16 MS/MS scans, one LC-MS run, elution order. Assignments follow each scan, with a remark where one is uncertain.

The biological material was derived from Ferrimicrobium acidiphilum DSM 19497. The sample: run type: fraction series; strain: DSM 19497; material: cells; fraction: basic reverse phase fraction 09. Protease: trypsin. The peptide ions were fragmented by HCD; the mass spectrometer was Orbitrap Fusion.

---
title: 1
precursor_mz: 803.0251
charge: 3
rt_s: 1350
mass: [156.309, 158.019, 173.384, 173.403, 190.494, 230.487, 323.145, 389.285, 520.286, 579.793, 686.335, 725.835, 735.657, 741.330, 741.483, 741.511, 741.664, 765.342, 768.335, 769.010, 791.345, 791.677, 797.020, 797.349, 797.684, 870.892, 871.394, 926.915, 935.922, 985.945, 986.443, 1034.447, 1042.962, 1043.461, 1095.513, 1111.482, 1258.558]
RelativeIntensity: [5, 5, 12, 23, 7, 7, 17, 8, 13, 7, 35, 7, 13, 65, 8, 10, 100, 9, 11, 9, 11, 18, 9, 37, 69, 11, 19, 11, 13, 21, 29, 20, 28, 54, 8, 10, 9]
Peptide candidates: {"NAHNTESFTFYTGNHPHNYR": "highly likely"}
Fragment assignments: 741.664 -> y18³⁺ 13C, 797.684 -> precursor-NH3³⁺ 13C, 741.330 -> y18³⁺, 1043.461 -> y17²⁺ 13C, 797.349 -> precursor-NH3³⁺, 686.335 -> y5, 986.443 -> y16²⁺ 13C, 1042.962 -> y17²⁺, 985.945 -> y16²⁺, 1034.447 -> y17-NH3²⁺, 871.394 -> y14²⁺ 13C, 323.145 -> b3, 870.892 -> y14²⁺, 926.915 -> y15-NH3²⁺, 1111.482 -> y18²⁺, 1258.558 -> y10, 797.020 -> precursor-H2O³⁺, 1095.513 -> y9

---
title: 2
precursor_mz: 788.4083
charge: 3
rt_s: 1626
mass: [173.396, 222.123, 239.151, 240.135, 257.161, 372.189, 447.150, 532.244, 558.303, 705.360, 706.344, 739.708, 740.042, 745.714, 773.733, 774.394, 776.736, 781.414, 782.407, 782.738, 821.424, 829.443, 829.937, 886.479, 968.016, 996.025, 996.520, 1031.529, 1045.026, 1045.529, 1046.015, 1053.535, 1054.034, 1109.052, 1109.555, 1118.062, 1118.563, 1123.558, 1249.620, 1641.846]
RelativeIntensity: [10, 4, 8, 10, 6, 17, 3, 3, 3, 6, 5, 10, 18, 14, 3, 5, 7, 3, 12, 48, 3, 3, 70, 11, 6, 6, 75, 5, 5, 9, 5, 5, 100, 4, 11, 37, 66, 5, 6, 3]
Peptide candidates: {"KQN[+0.9840]GYIPGVRPGQATQ[+0.9840]QYLSR": "less likely", "KQN[+0.9840]GYIPGVRPGQATQQ[+0.9840]YLSR": "less likely", "KQN[+0.9840]GYIPGVRPGQ[+0.9840]ATQQYLSR": "less likely"}
Too few site-determining ions to place the modification firmly.
Fragment assignments under the best match: 1054.034 -> y19²⁺, 996.520 -> y18²⁺, 829.937 -> y15²⁺, 1118.563 -> y20²⁺ 13C, 782.738 -> precursor-NH3³⁺, 1118.062 -> y20²⁺, 372.189 -> b3, 745.714 -> y20³⁺, 782.407 -> precursor-H2O³⁺, 886.479 -> y16²⁺, 1109.555 -> y20-NH3²⁺, 240.135 -> b2-NH3, 1045.529 -> y19-NH3²⁺, 239.151 -> b2-H2O, 705.360 -> b6, 968.016 -> y17²⁺, 257.161 -> b2, 1249.620 -> y11, 1045.026 -> y19-H2O²⁺, 1109.052 -> y20-H2O²⁺, 1641.846 -> y15-NH3, 821.424 -> y15-NH3²⁺, 781.414 -> y14²⁺

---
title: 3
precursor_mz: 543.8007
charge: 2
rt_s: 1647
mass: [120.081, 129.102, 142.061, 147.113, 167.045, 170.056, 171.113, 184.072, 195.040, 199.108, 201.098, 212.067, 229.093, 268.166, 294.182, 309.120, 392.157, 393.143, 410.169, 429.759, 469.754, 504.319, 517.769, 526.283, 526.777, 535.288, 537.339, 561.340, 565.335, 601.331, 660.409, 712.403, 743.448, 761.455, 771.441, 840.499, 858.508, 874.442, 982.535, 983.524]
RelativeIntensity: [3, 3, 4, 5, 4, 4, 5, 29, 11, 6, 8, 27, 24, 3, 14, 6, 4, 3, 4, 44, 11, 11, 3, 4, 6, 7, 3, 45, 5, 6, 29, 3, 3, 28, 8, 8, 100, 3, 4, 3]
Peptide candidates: {"NNPTVGPIFK": "almost certain"}
Fragment assignments: 858.508 -> y8, 561.340 -> y5, 429.759 -> y8²⁺, 660.409 -> y6, 761.455 -> y7, 212.067 -> b2-NH3, 229.093 -> b2, 294.182 -> y2, 504.319 -> y4, 201.098 -> a2, 840.499 -> y8-H2O, 535.288 -> precursor-NH3²⁺, 309.120 -> b3-NH3, 199.108 -> PT internal, 565.335 -> PTVGPI internal, 171.113 -> PT-CO internal, 147.113 -> y1, 410.169 -> b4-NH3, 129.102 -> y1-H2O, 120.081 -> immonium F, 268.166 -> GPI internal, 743.448 -> y7-H2O

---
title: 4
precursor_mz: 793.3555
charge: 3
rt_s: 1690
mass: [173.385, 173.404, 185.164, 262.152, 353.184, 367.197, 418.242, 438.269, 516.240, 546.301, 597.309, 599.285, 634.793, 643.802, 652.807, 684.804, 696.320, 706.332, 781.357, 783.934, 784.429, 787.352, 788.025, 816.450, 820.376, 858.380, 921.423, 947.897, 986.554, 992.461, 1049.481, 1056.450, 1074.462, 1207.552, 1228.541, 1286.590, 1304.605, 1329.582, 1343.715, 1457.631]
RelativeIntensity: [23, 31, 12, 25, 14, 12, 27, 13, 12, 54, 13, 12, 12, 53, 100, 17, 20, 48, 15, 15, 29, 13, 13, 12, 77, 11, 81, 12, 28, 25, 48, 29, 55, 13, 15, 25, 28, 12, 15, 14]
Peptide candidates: {"LVN[-17.0265]GVMTC[+57.0215]ESPGTGATNC[+57.0215]GAGVSR": "more likely than not"}
Fragment assignments: 652.807 -> y14²⁺, 921.423 -> y9, 820.376 -> y8, 1074.462 -> b10, 546.301 -> y6, 643.802 -> y14-H2O²⁺, 1049.481 -> y11, 706.332 -> y7, 1056.450 -> b10-H2O, 1304.605 -> y14, 418.242 -> y4, 992.461 -> y10, 262.152 -> y2, 1286.590 -> y14-H2O, 696.320 -> y15²⁺, 1228.541 -> b12, 353.184 -> VN[-17.0265]GV internal, 1457.631 -> b15, 1207.552 -> y13, 597.309 -> b6, 787.352 -> precursor-H2O³⁺, 185.164 -> a2, 516.240 -> y11-H2O²⁺, 947.897 -> y19-H2O²⁺, 1329.582 -> b13, 367.197 -> b4, 858.380 -> b8

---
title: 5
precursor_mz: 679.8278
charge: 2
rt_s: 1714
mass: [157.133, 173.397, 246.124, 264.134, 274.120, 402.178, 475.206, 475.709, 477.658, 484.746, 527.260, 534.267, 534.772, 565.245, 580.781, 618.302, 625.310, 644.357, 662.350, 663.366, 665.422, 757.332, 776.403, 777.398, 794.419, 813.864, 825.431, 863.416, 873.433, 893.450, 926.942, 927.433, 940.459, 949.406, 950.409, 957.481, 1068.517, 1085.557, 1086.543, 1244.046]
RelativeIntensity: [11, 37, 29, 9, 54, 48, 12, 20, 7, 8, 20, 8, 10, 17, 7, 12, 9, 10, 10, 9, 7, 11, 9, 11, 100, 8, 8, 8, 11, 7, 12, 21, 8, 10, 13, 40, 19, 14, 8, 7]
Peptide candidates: {"SWQYPAVGHTVN": "highly likely"}
Fragment assignments: 794.419 -> y8, 274.120 -> b2, 402.178 -> b3, 957.481 -> y9, 246.124 -> a2, 527.260 -> y5, 1068.517 -> y10-NH3, 565.245 -> b4, 1085.557 -> y10, 777.398 -> y8-NH3, 534.772 -> y10-H2O²⁺ 13C, 776.403 -> y8-H2O, 940.459 -> y9-NH3, 534.267 -> y10-H2O²⁺

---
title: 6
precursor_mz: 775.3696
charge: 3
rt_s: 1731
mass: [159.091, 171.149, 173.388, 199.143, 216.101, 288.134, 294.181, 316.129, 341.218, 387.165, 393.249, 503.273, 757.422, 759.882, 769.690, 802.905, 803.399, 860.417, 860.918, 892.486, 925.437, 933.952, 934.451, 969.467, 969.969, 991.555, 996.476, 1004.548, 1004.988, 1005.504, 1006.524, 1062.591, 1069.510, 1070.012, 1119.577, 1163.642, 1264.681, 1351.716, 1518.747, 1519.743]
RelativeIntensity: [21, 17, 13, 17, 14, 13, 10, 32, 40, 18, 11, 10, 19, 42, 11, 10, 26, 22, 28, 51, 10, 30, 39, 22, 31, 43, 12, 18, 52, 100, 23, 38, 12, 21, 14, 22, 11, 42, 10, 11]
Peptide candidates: {"WEAAFNSPNSTN[+0.9840]PSQLTHPPK": "more likely than not", "WEAAFNSPNSTNPSQ[+0.9840]LTHPPK": "less likely", "WEAAFNSPN[+0.9840]STNPSQLTHPPK": "less likely"}
Too few site-determining ions to place the modification firmly.
Fragment assignments under the best match: 1004.988 -> y19²⁺, 759.882 -> y14²⁺, 341.218 -> y3, 934.451 -> y17²⁺ 13C, 316.129 -> b2, 969.969 -> y18²⁺ 13C, 933.952 -> y17²⁺, 860.918 -> y16²⁺ 13C, 803.399 -> y15²⁺, 860.417 -> y16²⁺, 969.467 -> y18²⁺, 159.091 -> immonium W, 1070.012 -> y20²⁺ 13C, 387.165 -> b3, 1004.548 -> y9, 1119.577 -> y10, 288.134 -> a2, 996.476 -> y19-NH3²⁺, 1069.510 -> y20²⁺, 1519.743 -> y14 13C, 769.690 -> precursor-NH3³⁺, 1518.747 -> y14, 925.437 -> y17-NH3²⁺

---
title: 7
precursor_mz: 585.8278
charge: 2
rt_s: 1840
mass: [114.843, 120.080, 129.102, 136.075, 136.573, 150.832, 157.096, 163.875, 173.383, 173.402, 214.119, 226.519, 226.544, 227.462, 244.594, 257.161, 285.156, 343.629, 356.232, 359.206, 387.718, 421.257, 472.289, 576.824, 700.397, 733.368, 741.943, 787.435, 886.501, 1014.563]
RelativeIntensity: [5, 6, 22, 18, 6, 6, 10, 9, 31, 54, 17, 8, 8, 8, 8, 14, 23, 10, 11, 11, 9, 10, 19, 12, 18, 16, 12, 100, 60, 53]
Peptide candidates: {"GVGAVSLDLSPR": "almost certain"}
Fragment assignments: 787.435 -> y7, 886.501 -> y8, 1014.563 -> y10, 285.156 -> b4, 129.102 -> a2, 472.289 -> y4, 700.397 -> y6, 214.119 -> b3, 257.161 -> a4, 576.824 -> precursor-H2O²⁺, 359.206 -> y3, 157.096 -> b2

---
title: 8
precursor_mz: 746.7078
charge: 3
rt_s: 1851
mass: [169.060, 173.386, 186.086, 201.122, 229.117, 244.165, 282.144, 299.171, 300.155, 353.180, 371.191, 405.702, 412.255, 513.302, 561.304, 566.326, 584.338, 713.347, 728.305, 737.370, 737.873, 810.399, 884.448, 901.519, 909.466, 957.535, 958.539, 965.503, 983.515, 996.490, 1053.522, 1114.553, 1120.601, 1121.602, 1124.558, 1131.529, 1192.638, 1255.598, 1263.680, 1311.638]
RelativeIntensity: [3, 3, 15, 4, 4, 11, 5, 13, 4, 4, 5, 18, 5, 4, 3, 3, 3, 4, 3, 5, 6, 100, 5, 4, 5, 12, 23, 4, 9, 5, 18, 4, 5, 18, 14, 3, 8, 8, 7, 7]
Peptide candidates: {"GQILTAN[+0.9840]GQVMAGSVPSTSQYK": "more likely than not", "GQILTANGQ[+0.9840]VMAGSVPSTSQYK": "less likely"}
Too few site-determining ions to place the modification firmly.
Fragment assignments under the best match: 810.399 -> y7, 1053.522 -> y10, 405.702 -> y7²⁺, 186.086 -> b2, 1124.558 -> y11, 299.171 -> b3, 983.515 -> b10, 1255.598 -> y12, 1311.638 -> b14-H2O, 282.144 -> b3-NH3, 996.490 -> y9, 909.466 -> y8, 412.255 -> b4, 371.191 -> SVPS internal, 884.448 -> b9, 1114.553 -> b11, 713.347 -> y6, 965.503 -> b10-H2O, 513.302 -> b5, 584.338 -> b6, 566.326 -> b6-H2O, 169.060 -> b2-NH3

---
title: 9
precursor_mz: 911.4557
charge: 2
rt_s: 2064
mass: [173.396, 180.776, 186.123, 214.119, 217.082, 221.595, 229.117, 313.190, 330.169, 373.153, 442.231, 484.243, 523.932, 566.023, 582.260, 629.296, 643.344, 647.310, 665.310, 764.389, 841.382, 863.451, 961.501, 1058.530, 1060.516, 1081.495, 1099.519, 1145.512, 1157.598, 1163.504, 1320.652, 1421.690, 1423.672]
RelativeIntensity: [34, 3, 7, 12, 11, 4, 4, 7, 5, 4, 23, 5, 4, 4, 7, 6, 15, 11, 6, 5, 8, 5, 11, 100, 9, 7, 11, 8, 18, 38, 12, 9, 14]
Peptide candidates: {"SQ[+0.9840]IATYVPGNFPDNVAK": "highly likely"}
Fragment assignments: 1058.530 -> y10, 1157.598 -> y11, 643.344 -> y6, 1320.652 -> y12, 214.119 -> NV internal, 217.082 -> b2, 647.310 -> b6-H2O, 1421.690 -> y13, 186.123 -> NV-CO internal, 665.310 -> b6, 484.243 -> b5-H2O, 330.169 -> b3, 764.389 -> b7

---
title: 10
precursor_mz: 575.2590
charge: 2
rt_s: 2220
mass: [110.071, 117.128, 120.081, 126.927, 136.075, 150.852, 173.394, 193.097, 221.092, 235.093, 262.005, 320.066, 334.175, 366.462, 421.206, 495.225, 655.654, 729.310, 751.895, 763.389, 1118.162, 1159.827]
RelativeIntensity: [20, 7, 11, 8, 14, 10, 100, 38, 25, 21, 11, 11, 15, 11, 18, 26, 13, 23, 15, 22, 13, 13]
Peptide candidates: {"GYISPYFSTD": "more likely than not"}
Fragment assignments: 193.097 -> a2, 495.225 -> SPYF internal, 221.092 -> b2, 729.310 -> y6, 235.093 -> y2, 421.206 -> b4, 334.175 -> b3, 136.075 -> immonium Y, 120.081 -> immonium F

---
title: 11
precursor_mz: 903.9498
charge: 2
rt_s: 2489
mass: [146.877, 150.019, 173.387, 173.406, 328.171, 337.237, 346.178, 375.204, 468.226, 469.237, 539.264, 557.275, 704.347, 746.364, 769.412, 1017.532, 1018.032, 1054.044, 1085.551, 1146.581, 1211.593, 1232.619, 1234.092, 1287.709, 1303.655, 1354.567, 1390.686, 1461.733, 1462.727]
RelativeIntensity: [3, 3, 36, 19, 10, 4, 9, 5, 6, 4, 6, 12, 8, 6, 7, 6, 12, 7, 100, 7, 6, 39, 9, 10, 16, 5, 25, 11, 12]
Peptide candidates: {"MTLASAFPLEEELRAE": "highly likely"}
Fragment assignments: 1085.551 -> y9, 1232.619 -> y10, 1390.686 -> y12, 1303.655 -> y11, 1462.727 -> y13 13C, 557.275 -> b6-H2O, 1461.733 -> y13, 328.171 -> b3-H2O, 346.178 -> b3, 704.347 -> b7-H2O, 746.364 -> y6, 375.204 -> y3

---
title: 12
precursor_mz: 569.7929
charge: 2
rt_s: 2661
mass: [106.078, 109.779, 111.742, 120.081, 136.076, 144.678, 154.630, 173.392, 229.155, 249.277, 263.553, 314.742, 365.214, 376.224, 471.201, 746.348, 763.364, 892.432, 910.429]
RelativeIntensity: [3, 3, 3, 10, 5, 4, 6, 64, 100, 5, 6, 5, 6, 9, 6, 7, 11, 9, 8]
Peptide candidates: {"QASELAYFPL": "about even"}
Fragment assignments: 229.155 -> y2, 763.364 -> b7, 120.081 -> immonium F, 892.432 -> b8-H2O, 376.224 -> y3, 910.429 -> b8, 746.348 -> b7-NH3, 136.076 -> immonium Y

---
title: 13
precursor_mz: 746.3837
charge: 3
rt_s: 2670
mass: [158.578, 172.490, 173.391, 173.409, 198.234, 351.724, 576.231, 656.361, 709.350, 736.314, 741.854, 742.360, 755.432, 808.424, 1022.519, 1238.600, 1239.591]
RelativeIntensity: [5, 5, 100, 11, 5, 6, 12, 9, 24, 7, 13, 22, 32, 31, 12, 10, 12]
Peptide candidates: {"GEKLDIVPFSEDVVEYLER": "highly likely"}
Fragment assignments: 755.432 -> b7, 808.424 -> y6, 709.350 -> y5, 742.360 -> y12²⁺ 13C, 741.854 -> y12²⁺, 576.231 -> PFSED internal, 1022.519 -> y8, 1238.600 -> y10, 656.361 -> b6

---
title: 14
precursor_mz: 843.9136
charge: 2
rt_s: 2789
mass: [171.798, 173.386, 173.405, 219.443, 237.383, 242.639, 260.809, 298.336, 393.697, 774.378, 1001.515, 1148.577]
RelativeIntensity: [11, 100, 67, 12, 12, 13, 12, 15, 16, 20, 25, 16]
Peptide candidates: {"YLDFFGGILTTM[+15.9949]VGH": "about even"}
Fragment assignments: 1001.515 -> y10, 774.378 -> y7, 1148.577 -> y11

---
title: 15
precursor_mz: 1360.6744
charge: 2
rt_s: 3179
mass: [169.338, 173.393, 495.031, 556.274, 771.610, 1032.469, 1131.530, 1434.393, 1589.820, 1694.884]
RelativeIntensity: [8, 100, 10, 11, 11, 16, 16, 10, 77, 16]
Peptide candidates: {"N[+0.9840]GVGQVFAEEVPAAELSDLAITEFGR": "about even", "NGVGQ[+0.9840]VFAEEVPAAELSDLAITEFGR": "less likely"}
Too few site-determining ions to place the modification firmly.
Fragment assignments under the best match: 1589.820 -> y15, 1032.469 -> b10, 1131.530 -> b11, 556.274 -> b6

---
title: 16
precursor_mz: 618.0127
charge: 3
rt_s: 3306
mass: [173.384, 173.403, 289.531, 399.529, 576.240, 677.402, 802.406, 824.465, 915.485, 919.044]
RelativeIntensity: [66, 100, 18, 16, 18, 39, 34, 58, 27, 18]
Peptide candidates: {"STGTAEAIALLFFLAAAGK": "about even"}
Fragment assignments: 824.465 -> y8, 677.402 -> y7, 802.406 -> b9, 915.485 -> b10